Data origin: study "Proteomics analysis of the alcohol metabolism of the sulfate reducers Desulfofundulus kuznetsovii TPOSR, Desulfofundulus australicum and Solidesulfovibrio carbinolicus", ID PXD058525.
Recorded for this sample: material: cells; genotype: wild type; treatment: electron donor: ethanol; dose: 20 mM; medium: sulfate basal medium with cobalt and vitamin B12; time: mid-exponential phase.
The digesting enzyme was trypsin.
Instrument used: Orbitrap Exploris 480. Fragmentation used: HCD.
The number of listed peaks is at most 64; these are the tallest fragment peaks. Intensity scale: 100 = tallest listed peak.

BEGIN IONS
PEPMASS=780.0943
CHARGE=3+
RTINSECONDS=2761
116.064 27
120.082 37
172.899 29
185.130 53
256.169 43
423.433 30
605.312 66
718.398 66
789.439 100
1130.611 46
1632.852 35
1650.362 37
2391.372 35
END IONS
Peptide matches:
- ALAIEPQFGPAINNLALVAMER (90%)
Modifications: none; Chemical formula: C105H172N28O30S; Calculated monoisotopic mass: 2337.2515 Da; Bonds covered: 6 of 21; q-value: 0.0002; Source protein: Uncharacterized protein (C3Y92_02875, A0A4P6HMB9); Neutral mass: 2337.261 Da
Matched peaks: 605.312: y5+ | 718.398: y6+ | 789.439: y7+ | 1130.611: y10+ | 185.130: b2+ | 256.169: b3+ | 120.082: imm. F